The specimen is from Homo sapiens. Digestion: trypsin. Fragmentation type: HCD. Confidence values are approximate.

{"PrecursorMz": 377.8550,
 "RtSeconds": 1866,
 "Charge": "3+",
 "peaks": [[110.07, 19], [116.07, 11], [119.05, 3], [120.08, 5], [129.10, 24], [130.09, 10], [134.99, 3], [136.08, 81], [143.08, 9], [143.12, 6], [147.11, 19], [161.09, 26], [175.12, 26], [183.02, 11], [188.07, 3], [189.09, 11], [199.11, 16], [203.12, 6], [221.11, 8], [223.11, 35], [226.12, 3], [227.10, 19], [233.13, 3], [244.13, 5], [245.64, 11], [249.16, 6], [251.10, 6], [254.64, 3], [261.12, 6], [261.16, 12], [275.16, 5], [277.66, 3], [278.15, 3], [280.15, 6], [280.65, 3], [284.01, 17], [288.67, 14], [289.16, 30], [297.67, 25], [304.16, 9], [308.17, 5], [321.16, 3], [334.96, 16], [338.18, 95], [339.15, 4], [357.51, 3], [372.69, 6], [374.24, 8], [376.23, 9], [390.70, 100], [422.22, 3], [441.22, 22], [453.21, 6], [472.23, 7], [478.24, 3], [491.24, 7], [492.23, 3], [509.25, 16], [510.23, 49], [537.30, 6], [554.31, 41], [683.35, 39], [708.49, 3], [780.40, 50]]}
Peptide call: TSYPELHER, 0.99
Mass error: +6.6 ppm
Cleavages seen: 7 of 8
Order not shown by the fragments: T1-S2
Assigned peaks: 175.12 = y1, 304.16 = y2, 441.22 = y3, 221.11 = y3(2+), 554.31 = y4, 277.66 = y4(2+), 683.35 = y5, 780.40 = y6, 390.70 = y6(2+), 472.23 = y7(2+), 189.09 = b2, 161.09 = a2, 199.11 = PE-28 internal, 223.11 = SY-28 internal, 227.10 = PE internal, 233.13 = YP-28 internal, 251.10 = SY internal, 261.12 = YP internal, 110.07 = Imm-H, 136.08 = Imm-Y